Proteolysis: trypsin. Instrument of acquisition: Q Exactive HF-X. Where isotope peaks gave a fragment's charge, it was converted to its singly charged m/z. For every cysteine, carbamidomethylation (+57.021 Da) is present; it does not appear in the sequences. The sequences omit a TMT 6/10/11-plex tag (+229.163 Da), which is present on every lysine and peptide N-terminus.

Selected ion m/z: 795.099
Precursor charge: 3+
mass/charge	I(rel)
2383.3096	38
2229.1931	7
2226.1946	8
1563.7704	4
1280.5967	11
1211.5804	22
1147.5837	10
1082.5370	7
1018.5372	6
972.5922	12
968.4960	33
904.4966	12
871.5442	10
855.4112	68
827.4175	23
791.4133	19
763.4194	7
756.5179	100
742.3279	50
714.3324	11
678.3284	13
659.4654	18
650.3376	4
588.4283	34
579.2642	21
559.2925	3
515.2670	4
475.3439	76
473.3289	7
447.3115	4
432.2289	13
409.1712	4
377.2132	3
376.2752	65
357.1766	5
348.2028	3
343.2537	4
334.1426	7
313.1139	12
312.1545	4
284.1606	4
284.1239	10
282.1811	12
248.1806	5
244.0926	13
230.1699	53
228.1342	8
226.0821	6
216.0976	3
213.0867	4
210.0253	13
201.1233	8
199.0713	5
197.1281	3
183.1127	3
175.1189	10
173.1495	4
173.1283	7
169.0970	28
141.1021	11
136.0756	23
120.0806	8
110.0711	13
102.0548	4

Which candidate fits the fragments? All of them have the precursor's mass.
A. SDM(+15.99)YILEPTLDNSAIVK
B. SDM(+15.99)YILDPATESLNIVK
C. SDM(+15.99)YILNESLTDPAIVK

Candidate C, SDM(+15.99)YILNESLTDPAIVK. Matching the b and y ions to the spectrum gives 9 for A, 8 for B and 14 for C.

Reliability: near certain
Ions assigned: {"376.2752": "y1+", "475.3439": "y2+", "588.4283": "y3+", "659.4654": "y4+", "756.5179": "y5+", "871.5442": "y6+", "972.5922": "y7+", "432.2289": "b2+", "579.2642": "b3+", "742.3279": "b4+", "855.4112": "b5+", "968.4960": "b6+", "1082.5370": "b7+", "1211.5804": "b8+", "515.2670": "b3-CH4SO+", "678.3284": "b4-CH4SO+", "791.4133": "b5-CH4SO+", "904.4966": "b6-CH4SO+", "1018.5372": "b7-CH4SO+", "1147.5837": "b8-CH4SO+", "1280.5967": "b9-H2O+", "1563.7704": "b12-CH4SO+", "714.3324": "a4+", "827.4175": "a5+", "141.1021": "PA-CO internal", "169.0970": "PA internal", "173.1283": "SL-CO internal", "183.1127": "SL-H2O internal", "201.1233": "SL internal", "213.0867": "DP internal", "216.0976": "NE-CO internal", "226.0821": "NE-H2O internal", "228.1342": "LN internal", "244.0926": "NE internal", "282.1811": "PAI internal", "284.1239": "DPA internal", "357.1766": "LNE internal", "102.0548": "immonium E", "136.0756": "immonium Y", "230.1699": "whole tag"}